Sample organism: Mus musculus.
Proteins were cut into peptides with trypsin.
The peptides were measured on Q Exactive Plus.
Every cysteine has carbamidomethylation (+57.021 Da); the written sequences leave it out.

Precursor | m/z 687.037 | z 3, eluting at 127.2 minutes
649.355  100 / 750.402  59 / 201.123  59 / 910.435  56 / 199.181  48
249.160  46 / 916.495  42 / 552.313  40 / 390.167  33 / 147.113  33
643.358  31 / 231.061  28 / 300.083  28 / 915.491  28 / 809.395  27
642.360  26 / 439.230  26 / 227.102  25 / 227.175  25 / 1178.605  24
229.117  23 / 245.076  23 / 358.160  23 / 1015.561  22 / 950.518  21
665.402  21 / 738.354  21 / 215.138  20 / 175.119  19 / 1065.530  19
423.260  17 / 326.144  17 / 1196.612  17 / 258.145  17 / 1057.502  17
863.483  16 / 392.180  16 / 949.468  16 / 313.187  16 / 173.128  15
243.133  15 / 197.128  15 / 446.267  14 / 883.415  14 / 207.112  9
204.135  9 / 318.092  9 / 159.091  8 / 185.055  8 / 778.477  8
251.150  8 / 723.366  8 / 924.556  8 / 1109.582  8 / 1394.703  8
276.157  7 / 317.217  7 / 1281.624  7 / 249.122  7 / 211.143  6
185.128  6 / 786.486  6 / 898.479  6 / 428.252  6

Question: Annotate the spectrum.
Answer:
y1: 147.113
y3: 423.260
y5: 649.355
y6: 750.402
y7: 863.483
y8: 950.518
y11: 1281.624
y12: 1394.703
b2: 227.175
b5: 552.313
b6: 665.402
b7: 778.477
b10: 1109.582
b11: 1196.612
b11-H2O: 1178.605
a2: 199.181
int. STH: 326.144
int. PEY: 390.167
int. LSTH: 439.230

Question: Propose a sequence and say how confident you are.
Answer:
1. ILSTHLLESDSLTPEYLK | 0.99

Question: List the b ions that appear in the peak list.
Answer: b2, b5, b6, b7, b10 and b11.

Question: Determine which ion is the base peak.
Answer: The ion y5 accounts for m/z 649.355: the last 5 residues (PEYLK), charge 1+.

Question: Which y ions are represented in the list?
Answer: y1, y3, y5, y6, y7, y8, y11 and y12.

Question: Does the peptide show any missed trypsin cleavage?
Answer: No, none.